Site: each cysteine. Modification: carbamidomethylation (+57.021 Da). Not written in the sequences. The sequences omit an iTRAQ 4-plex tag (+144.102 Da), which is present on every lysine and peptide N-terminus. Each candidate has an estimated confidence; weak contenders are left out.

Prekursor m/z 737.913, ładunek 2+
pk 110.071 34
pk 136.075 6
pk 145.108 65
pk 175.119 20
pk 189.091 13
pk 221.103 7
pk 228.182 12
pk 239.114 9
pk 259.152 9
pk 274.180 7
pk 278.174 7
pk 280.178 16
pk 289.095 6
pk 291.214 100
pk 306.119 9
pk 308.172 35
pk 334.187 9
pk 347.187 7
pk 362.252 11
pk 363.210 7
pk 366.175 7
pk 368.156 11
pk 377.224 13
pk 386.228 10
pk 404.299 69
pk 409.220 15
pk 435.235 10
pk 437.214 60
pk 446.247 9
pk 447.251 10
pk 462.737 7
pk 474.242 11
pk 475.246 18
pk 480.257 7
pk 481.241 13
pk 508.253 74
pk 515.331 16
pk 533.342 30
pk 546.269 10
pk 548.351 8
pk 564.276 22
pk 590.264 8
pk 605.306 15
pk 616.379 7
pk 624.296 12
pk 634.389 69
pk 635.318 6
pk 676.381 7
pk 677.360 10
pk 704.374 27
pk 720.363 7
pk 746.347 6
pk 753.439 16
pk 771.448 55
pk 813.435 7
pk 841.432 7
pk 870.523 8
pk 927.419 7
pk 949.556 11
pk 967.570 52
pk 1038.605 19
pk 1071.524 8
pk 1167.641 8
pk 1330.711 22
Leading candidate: YEAPVHTEIK
Confidence: 0.99
Modified residues: only the fixed ones | Chemical formula: C62[13C]6H107N15[15N]2O19 | Monoisotopic mass: 1473.8071 Da | Explained intensity: 79% | From protein: WAP four-disulfide core domain 10 (Wfdc10, Q09TK5) | Position in protein: 85-94
Matched peaks:
| m/z | ion |
|---|---|
| 291.214 | y1 |
| 404.299 | y2 |
| 533.342 | y3 |
| 634.389 | y4 |
| 771.448 | y5 |
| 386.228 | y5++ |
| 870.523 | y6 |
| 967.570 | y7 |
| 1038.605 | y8 |
| 1167.641 | y9 |
| 308.172 | b1 |
| 437.214 | b2 |
| 508.253 | b3 |
| 605.306 | b4 |
| 704.374 | b5 |
| 841.432 | b6 |
| 1071.524 | b8 |
| 515.331 | y3-H2O |
| 616.379 | y4-H2O |
| 753.439 | y5-H2O |
| 377.224 | y5-H2O++ |
| 949.556 | y7-H2O |
| 462.737 | b7-H2O++ |
| 280.178 | a1 |
| 409.220 | a2 |
| 480.257 | a3 |
| 676.381 | a5 |
| 813.435 | a6 |
| 221.103 | int(HT-H2O) |
| 239.114 | int(HT) |
| 334.187 | int(PVH) |
| 368.156 | int(HTE) |
| 435.235 | int(PVHT) |
| 481.241 | int(HTEI) |
| 564.276 | int(PVHTE) |
| 677.360 | int(PVHTEI) |
| 110.071 | immonium H |
| 136.075 | immonium Y |
| 145.108 | cleaved tag |

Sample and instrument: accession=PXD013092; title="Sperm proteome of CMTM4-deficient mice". organism=Mus musculus. Sample conditions: material: sperm; itraq mix: Cmtm4 knockout and wild type. The sample was digested using trypsin. Which instrument? Q Exactive.